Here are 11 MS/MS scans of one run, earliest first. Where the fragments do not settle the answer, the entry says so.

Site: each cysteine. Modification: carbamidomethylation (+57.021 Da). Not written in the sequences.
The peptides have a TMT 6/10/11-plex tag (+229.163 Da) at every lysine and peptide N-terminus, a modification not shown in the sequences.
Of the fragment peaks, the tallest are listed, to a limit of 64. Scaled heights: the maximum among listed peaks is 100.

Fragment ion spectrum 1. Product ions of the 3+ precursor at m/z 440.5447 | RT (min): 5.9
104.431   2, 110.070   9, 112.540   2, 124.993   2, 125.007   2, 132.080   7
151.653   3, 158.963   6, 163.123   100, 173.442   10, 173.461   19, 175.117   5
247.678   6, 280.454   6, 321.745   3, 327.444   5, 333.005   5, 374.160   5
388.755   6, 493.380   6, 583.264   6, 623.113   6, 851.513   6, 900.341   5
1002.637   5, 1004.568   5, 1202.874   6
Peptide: no peptide assigned

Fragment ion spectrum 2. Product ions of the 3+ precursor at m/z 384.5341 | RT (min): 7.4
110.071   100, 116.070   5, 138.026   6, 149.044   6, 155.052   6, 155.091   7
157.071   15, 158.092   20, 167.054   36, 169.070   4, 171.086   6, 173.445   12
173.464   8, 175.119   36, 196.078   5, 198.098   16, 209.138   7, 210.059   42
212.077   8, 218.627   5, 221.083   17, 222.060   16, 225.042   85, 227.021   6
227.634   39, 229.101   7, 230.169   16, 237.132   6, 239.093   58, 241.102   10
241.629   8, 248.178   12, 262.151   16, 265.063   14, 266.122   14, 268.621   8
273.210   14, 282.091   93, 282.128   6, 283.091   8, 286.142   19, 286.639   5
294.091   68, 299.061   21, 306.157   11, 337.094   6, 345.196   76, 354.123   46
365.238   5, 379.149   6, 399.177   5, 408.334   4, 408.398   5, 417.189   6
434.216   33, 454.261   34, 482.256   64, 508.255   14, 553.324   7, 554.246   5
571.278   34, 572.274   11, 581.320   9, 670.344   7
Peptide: DHVHQMR - 0.80
Assignments: 175.119 is y1, 306.157 is y2, 434.216 is y3, 571.278 is y4, 286.142 is y4(2+), 670.344 is y5, 345.196 is b1, 482.256 is b2, 241.629 is b2(2+), 581.320 is b3, 158.092 is y1-NH3, 417.189 is y3-NH3, 554.246 is y4-NH3, 454.261 is a2, 553.324 is a3, 110.071 is immonium H, 230.169 is whole tag

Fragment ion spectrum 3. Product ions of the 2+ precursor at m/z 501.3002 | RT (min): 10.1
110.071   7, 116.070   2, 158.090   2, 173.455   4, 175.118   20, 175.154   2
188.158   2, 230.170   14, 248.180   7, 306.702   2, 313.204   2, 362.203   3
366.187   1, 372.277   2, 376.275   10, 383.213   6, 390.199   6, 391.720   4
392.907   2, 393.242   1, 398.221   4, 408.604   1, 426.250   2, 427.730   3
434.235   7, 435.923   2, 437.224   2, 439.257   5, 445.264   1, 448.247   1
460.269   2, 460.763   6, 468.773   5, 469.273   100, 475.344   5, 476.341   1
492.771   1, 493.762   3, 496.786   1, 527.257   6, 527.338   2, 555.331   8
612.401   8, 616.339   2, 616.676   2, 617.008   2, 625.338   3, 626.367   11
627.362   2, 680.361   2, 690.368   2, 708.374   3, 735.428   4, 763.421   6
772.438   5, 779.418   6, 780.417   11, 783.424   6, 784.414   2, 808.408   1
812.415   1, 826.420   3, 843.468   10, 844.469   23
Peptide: no confident match

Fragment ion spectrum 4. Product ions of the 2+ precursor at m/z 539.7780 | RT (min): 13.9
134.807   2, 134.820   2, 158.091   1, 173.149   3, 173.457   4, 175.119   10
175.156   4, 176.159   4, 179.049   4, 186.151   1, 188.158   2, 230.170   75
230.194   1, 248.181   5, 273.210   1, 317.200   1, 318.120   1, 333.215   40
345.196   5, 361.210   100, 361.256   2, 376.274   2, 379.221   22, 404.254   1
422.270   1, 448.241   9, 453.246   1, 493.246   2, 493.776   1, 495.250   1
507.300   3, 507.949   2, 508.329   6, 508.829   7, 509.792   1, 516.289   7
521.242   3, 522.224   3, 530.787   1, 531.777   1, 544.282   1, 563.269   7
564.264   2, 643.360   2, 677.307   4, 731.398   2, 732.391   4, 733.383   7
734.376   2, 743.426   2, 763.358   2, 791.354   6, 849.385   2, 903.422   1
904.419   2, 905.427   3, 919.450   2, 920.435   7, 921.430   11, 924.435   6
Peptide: SMDNNIR - 0.80
Assignments: 175.119 is y1, 516.289 is y4, 317.200 is b1, 448.241 is b2, 563.269 is b3, 677.307 is b4, 791.354 is b5, 158.091 is y1-NH3, 763.358 is a5, 230.170 is whole tag

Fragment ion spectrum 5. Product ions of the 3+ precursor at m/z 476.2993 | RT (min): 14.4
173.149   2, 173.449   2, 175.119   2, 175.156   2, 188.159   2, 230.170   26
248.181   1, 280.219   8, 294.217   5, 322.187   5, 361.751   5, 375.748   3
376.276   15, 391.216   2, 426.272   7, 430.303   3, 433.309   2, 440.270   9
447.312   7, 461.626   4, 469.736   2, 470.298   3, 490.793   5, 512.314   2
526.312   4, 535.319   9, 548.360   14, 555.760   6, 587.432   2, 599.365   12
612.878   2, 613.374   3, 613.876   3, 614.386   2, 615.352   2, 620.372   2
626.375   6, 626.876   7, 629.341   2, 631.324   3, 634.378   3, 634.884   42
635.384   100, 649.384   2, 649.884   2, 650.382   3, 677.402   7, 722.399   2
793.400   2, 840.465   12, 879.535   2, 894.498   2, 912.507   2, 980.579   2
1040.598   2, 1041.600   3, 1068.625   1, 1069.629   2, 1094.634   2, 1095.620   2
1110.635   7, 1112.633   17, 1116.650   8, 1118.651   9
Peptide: unknown

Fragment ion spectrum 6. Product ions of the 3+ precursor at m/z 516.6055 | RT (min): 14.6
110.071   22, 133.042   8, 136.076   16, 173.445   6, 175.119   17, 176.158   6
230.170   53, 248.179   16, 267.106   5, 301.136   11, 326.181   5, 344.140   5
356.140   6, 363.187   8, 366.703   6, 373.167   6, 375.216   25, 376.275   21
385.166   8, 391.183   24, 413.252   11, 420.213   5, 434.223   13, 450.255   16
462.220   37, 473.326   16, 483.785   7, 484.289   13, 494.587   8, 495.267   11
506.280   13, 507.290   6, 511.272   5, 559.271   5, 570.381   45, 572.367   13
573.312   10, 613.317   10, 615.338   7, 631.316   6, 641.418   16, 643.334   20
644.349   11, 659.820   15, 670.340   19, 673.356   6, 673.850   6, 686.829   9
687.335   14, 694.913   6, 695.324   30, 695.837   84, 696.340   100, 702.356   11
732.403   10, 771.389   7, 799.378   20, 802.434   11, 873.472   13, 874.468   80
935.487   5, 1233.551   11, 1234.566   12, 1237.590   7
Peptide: GYYGECGKR - 0.85
Calculated monoisotopic mass: 1546.7968 Da
Intensity explained: 22%
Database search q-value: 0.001
Assignments: 175.119 is y1, 375.216 is y4(2+), 935.487 is y6, 631.316 is y8(2+), 450.255 is b2, 613.317 is b3, 670.340 is b4, 799.378 is b5, 572.367 is y3-NH3, 732.403 is y4-NH3, 366.703 is y4-NH3(2+), 771.389 is a5, 133.042 is immonium C(cam), 136.076 is immonium Y, 230.170 is whole tag

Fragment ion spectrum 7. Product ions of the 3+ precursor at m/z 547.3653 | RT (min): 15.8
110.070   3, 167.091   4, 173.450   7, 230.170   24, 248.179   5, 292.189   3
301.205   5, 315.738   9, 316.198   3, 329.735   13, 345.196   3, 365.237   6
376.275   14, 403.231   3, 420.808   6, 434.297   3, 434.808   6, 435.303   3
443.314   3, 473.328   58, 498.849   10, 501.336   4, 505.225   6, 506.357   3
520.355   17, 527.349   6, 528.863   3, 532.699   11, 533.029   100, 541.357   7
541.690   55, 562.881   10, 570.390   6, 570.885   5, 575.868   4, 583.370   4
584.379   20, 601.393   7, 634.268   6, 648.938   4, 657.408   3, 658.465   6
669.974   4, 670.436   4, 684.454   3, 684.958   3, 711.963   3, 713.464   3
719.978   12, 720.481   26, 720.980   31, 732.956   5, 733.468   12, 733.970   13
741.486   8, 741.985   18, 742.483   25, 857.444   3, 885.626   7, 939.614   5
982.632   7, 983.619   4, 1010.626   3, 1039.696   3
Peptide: AKLPTTPPK - 0.30
Assignments: 376.275 is y1, 473.328 is y2, 570.390 is y3, 982.632 is y7, 670.436 is y8(2+), 301.205 is b1, 658.465 is b2, 329.735 is b2(2+), 434.808 is b4(2+), 584.379 is b7(2+), 527.349 is b6-NH3(2+), 575.868 is b7-NH3(2+), 541.357 is parent-H2O(3+), 541.690 is parent-NH3(3+), 230.170 is whole tag

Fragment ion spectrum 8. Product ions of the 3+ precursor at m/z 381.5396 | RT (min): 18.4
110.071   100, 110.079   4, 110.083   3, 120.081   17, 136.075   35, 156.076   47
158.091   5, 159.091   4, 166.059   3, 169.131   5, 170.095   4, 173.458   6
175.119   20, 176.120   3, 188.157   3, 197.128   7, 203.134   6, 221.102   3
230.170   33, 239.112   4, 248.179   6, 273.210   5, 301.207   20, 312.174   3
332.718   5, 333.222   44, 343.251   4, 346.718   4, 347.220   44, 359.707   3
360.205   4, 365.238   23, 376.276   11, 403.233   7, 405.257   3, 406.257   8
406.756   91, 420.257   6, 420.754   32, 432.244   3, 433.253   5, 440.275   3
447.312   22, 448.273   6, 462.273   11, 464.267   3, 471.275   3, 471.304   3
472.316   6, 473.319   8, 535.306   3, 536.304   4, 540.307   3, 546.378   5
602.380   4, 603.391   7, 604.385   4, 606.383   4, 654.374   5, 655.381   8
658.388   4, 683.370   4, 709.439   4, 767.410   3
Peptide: unidentified

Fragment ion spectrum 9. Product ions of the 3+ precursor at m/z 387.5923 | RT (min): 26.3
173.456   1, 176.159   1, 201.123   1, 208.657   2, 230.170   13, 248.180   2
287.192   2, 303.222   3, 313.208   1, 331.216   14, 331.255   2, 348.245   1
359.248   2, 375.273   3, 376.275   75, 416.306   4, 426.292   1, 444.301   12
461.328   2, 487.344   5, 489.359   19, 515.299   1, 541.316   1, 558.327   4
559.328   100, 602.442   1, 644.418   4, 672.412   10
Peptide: none found

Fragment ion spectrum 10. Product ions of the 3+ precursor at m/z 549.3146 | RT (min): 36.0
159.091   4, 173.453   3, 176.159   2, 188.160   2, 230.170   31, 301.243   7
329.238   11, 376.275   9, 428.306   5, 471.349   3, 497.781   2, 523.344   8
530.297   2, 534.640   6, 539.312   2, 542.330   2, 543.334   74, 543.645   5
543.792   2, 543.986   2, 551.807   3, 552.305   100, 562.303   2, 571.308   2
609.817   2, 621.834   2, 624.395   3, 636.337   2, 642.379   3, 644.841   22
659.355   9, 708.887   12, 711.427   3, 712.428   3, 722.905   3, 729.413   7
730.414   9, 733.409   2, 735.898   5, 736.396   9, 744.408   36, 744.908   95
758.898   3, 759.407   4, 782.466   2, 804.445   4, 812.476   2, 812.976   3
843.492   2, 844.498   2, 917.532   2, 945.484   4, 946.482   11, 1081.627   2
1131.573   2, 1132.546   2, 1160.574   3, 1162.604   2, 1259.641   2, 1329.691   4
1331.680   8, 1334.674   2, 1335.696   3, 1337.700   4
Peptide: unidentified

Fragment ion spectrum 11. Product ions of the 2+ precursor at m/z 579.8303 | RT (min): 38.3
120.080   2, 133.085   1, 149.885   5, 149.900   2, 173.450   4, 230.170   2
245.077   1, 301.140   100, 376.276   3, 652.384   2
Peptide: no peptide assigned

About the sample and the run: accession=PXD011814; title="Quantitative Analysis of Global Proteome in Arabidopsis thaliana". The sample was obtained from Arabidopsis thaliana. Sample details: material: seedling. The proteins were cleaved with trypsin. How were the spectra acquired? On Q Exactive, using HCD.